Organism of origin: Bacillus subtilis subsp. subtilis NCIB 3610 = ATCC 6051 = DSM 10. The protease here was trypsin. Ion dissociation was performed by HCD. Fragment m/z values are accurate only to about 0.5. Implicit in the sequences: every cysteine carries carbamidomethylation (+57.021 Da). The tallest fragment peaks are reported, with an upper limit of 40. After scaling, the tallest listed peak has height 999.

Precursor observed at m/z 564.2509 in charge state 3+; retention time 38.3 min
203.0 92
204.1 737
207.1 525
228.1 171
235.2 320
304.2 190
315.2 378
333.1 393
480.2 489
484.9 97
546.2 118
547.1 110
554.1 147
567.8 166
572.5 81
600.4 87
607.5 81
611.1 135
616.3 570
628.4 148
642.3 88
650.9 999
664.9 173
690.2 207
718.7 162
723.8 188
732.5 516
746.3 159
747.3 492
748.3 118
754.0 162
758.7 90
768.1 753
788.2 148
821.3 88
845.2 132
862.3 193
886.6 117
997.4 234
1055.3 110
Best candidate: KDKEYGFDTDGMER, probability 90%
Elemental formula: C71H107N19O27S; Error: +0.2 ppm; Matched intensity: 10%; Backbone bonds with an ion: 5 of 13; Protein's organism: Bacillus subtilis; Neutral mass: 1689.731 Da; Stretches of unproven order: K1-Y5, G6-T9, G11-M12
Fragment annotation: y(2)+ at 304.2; b(5)++ at 333.1; b(10)++ at 600.4; y(5)+ at 607.5; y(6)-H2O+ at 690.2; b(13)++ at 758.7